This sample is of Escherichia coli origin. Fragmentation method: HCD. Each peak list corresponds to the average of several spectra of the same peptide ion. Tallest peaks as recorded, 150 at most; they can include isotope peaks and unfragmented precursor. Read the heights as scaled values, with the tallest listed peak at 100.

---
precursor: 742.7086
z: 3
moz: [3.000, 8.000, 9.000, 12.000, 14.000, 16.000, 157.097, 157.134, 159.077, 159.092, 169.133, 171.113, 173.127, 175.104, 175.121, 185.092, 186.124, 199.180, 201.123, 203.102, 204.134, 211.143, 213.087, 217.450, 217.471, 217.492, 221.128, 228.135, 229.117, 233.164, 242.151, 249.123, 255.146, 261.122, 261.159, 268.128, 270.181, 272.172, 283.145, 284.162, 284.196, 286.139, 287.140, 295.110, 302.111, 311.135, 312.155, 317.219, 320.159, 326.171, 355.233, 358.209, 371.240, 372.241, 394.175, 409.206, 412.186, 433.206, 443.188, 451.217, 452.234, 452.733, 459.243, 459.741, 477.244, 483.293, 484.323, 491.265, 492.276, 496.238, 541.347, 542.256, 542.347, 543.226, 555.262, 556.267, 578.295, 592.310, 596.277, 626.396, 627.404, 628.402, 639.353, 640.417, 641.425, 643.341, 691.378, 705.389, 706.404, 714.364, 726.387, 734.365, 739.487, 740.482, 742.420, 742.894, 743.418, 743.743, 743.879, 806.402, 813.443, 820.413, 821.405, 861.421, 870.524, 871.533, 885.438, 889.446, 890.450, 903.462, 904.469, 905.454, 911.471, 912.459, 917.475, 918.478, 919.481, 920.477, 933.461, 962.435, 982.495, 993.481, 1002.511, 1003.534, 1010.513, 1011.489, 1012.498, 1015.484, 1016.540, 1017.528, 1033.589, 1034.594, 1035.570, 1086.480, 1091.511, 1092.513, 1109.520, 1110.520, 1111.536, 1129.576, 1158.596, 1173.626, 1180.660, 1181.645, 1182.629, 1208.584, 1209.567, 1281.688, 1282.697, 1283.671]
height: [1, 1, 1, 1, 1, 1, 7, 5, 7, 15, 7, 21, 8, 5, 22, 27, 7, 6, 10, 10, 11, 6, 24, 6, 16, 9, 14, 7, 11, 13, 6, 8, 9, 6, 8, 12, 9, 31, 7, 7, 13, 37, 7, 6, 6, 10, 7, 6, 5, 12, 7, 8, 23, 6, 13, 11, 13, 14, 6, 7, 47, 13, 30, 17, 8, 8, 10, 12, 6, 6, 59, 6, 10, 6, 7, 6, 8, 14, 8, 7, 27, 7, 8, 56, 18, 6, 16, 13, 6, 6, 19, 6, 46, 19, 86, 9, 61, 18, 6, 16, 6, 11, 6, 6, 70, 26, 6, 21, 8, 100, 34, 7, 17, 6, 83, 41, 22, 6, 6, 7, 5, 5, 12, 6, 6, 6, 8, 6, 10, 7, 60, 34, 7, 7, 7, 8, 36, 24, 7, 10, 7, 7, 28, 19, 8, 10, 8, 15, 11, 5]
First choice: VALAGAQDYYGVV(ox)PDLTC(cam)LGK 99%
Modified residues: oxidation on V13 and carbamidomethylation on C18; Cleavages seen: 15 of 20; Taxon: Escherichia coli; Order not fixed by the main ion series: V1-A2, G5-A6, Q7-D8, Y10-G11, G20-K21
Assignments:
903.462 y8
452.234 y8^2+
1109.520 b11
904.469 y8 M+1
459.243 y4-18
1110.520 b11 M+1
171.113 b2
889.446 b9
726.387 b8
806.402 y7
691.378 y6
452.733 y8^2+ M+1
284.196 b3
326.171 int(PDL)
204.134 y2
1208.584 b12
477.244 y4
483.293 b6
890.450 b9 M+1
1092.513 b11-17
578.295 y5
186.124 y2-18
1111.536 b11 M+2
355.233 b4
1091.511 b11-18
317.219 y3
885.438 y8-18
242.151 int(LAG)
320.159 int(YGV)